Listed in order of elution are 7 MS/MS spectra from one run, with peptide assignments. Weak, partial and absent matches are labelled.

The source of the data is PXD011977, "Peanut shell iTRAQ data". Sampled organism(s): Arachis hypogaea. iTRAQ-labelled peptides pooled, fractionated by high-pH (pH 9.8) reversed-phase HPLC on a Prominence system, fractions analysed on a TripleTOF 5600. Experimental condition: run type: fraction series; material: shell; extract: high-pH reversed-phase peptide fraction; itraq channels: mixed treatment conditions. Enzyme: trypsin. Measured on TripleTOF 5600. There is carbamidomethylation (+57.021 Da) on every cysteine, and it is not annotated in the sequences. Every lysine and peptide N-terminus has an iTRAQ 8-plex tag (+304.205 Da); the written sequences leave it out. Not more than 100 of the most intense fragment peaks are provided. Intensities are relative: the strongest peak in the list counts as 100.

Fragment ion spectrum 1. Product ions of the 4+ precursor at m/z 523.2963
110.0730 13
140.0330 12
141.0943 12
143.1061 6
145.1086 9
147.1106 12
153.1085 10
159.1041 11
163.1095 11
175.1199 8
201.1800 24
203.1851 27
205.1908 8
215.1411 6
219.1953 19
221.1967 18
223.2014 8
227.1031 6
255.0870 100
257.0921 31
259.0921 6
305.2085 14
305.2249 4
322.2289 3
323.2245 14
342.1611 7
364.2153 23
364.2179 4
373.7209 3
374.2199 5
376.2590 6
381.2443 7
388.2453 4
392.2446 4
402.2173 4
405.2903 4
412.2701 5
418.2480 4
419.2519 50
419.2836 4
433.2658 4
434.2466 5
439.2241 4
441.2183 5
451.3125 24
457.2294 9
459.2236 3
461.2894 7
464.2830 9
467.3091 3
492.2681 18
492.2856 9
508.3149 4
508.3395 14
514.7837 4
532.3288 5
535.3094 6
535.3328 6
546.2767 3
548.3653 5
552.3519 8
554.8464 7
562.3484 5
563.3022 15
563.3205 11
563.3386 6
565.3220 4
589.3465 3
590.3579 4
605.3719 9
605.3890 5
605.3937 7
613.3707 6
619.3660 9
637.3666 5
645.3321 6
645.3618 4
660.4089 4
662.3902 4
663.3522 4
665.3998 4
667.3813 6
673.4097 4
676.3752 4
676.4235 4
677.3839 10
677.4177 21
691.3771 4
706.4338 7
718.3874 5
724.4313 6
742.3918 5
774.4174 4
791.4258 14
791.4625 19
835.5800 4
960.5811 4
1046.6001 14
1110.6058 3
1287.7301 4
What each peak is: nothing assigned
Possible peptides: unassigned

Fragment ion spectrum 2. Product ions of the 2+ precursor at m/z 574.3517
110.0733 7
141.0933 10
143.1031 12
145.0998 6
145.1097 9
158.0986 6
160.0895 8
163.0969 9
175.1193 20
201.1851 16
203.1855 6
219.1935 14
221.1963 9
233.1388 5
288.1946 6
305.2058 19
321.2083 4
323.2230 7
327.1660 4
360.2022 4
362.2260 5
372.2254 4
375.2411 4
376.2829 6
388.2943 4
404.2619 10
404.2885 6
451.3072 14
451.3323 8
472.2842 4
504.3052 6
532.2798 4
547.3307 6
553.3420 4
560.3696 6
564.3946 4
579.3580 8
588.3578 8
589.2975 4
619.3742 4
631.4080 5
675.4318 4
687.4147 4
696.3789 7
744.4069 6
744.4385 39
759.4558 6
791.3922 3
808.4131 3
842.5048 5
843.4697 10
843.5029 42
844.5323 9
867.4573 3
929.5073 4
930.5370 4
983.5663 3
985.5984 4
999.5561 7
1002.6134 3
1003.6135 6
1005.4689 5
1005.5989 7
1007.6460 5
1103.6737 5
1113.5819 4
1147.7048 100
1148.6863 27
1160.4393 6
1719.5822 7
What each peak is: 175.1193 [y(1)]; 687.4147 [y(6)]; 744.4385 [y(7)]; 404.2885 [b(1)]; 560.3696 [b(3)]; 631.4080 [b(4)]; 759.4558 [b(5)]; 372.2254 [y(3)-NH3]; 842.5048 [b(6)-H2O]; 843.5029 [b(6)-NH3]; 376.2829 [a(1)]; 1147.7048 [prec]
Possible peptides:
  VGVAQTLR, 85%
Molecular formula: C43[13C]7H90N15[15N]O14 | Monoisotopic mass: 1146.7028 Da | Mass error: -12.1 ppm

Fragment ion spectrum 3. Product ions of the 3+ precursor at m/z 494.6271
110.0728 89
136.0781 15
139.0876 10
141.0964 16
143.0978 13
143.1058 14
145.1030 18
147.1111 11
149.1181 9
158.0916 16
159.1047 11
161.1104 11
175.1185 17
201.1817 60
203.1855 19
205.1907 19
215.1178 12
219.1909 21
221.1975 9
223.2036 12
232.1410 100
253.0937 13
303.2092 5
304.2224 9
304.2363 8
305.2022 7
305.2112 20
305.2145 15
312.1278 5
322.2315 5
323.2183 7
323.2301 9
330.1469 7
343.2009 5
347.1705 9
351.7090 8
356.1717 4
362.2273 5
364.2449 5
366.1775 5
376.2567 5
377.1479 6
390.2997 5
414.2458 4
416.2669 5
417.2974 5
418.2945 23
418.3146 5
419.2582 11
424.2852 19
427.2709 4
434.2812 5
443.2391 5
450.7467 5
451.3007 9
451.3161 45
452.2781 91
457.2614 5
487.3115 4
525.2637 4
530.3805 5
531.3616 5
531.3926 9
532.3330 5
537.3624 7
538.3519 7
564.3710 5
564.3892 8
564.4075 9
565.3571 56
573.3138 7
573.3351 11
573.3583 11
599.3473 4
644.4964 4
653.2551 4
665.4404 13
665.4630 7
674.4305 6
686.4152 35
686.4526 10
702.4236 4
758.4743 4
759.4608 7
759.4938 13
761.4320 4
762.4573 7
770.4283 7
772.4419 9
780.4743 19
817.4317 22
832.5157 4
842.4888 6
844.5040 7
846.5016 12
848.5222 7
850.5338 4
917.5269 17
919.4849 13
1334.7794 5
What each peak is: 451.3161 [y(1)]; 564.4075 [y(2)]; 665.4404 [y(3)]; 780.4743 [y(4)]; 917.5269 [y(5)]; 452.2781 [b(1)]; 565.3571 [b(2)]; 702.4236 [b(3)]; 351.7090 [b(3)²⁺]; 817.4317 [b(4)]; 434.2812 [y(1)-NH3]; 762.4573 [y(4)-H2O]; 450.7467 [b(5)-H2O²⁺]; 424.2852 [a(1)]; 537.3624 [a(2)]; 674.4305 [a(3)]; 366.1775 [int. LHD]; 110.0728 [imm(H)]; 305.2112 [tag ion]
Possible peptides:
  FLHDTLK, 90%
Molecular formula: C55[13C]14H112N16[15N]2O17 | Monoisotopic mass: 1480.8863 Da | Mass error: -18.1 ppm | Species: Arachis hypogaea

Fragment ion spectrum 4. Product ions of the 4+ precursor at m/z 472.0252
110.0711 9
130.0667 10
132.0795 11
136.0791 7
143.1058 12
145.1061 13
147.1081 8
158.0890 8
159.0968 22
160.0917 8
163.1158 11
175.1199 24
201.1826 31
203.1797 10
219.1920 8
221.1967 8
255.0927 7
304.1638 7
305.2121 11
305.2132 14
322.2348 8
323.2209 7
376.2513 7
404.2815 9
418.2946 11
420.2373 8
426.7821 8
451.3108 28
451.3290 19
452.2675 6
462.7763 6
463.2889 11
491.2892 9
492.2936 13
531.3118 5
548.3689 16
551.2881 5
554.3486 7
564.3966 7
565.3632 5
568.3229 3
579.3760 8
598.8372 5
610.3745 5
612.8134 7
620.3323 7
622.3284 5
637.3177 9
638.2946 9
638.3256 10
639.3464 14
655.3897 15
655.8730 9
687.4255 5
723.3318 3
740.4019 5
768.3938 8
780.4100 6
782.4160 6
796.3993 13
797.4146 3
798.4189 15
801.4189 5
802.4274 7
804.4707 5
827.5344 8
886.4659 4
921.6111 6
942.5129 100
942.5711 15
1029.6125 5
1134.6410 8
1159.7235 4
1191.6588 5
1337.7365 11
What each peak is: nothing assigned
Possible peptides: not identified

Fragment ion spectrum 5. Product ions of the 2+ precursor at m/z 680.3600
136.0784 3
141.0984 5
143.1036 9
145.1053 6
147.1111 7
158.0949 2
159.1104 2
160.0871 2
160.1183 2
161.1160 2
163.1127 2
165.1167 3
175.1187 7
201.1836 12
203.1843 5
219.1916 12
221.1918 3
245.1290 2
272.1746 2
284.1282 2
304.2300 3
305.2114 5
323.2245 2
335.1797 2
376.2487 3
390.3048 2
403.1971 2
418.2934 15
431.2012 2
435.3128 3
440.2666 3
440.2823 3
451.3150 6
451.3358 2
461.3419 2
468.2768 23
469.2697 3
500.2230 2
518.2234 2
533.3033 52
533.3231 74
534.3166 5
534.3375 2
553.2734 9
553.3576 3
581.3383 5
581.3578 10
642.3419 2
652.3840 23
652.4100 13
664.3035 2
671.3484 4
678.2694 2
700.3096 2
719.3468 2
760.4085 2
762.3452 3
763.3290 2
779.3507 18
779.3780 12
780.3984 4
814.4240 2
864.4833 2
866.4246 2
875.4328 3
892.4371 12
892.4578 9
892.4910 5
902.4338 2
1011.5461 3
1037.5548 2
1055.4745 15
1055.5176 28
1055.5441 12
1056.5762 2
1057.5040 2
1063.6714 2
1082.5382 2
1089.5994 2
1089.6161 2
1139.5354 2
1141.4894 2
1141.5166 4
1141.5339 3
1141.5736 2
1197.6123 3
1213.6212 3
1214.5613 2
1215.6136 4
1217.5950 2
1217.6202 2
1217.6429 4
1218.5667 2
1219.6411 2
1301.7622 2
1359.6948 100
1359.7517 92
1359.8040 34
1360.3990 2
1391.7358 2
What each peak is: 175.1187 [y(1)]; 553.2734 [y(5)]; 779.3780 [y(7)]; 892.4578 [y(8)]; 468.2768 [b(1)]; 581.3578 [b(2)]; 864.4833 [b(5)]; 1011.5461 [b(6)]; 158.0949 [y(1)-NH3]; 245.1290 [y(2)-NH3]; 664.3035 [y(6)-H2O]; 762.3452 [y(7)-NH3]; 875.4328 [y(8)-NH3]; 440.2823 [a(1)]; 553.3576 [a(2)]; 671.3484 [prec-H2O²⁺]; 136.0784 [imm(Y)]; 305.2114 [tag ion]
Possible peptides:
  YLPEGFSSR, 80%

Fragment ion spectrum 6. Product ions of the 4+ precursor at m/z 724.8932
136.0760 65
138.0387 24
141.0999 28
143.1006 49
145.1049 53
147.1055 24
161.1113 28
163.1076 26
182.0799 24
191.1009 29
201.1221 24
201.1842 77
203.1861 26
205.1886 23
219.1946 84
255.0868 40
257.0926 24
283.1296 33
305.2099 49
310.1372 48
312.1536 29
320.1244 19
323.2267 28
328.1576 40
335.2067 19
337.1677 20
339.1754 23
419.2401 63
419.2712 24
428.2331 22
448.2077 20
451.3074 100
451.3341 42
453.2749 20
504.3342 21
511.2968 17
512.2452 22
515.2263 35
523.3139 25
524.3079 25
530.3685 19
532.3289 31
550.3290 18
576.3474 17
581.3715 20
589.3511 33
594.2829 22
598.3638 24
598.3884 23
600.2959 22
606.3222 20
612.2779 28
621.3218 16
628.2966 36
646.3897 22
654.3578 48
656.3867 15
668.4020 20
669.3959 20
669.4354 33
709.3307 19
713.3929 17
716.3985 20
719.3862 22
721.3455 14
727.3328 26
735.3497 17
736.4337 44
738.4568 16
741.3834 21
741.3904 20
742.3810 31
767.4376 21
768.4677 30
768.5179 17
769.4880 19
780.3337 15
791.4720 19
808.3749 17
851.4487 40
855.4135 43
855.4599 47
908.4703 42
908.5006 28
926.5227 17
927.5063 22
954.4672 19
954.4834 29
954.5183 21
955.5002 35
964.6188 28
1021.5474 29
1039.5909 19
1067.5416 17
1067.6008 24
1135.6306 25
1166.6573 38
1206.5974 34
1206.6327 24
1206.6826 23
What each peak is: 451.3074 [y(1)]; 598.3884 [y(2)]; 669.4354 [y(3)]; 335.2067 [y(3)²⁺]; 964.6188 [y(6)]; 532.3289 [b(2)]; 589.3511 [b(3)]; 736.4337 [b(4)]; 851.4487 [b(5)]; 908.4703 [b(6)]; 1021.5474 [b(7)]; 1206.6327 [b(9)]; 581.3715 [y(2)-NH3]; 719.3862 [b(4)-NH3]; 504.3342 [a(2)]; 305.2099 [tag ion]
Possible peptides:
  NIGFDGLNAPETVANDPVVAFK, 90%
Molecular formula: C117[13C]14H206N32[15N]2O39 | Monoisotopic mass: 2895.5592 Da | Mass error: -5.3 ppm

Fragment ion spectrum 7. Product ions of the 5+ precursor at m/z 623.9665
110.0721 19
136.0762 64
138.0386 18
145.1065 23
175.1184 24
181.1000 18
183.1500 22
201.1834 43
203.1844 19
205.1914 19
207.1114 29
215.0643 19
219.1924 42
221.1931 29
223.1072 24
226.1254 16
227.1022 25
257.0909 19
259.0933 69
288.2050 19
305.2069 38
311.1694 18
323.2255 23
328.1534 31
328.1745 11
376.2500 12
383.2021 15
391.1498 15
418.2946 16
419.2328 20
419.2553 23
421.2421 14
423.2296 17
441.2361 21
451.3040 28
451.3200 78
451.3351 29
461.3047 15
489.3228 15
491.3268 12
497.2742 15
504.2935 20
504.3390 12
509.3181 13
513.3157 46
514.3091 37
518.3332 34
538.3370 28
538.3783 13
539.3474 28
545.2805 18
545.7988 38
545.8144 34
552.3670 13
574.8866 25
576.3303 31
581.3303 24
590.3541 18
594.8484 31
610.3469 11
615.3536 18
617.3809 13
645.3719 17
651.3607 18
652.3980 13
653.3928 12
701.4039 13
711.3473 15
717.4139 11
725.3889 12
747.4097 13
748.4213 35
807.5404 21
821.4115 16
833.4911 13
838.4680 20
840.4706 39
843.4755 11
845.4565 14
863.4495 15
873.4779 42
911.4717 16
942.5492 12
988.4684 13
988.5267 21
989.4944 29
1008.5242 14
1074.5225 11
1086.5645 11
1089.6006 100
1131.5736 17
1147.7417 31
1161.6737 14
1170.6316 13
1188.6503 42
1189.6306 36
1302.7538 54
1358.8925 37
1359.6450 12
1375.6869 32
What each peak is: nothing assigned
Possible peptides: no reliable match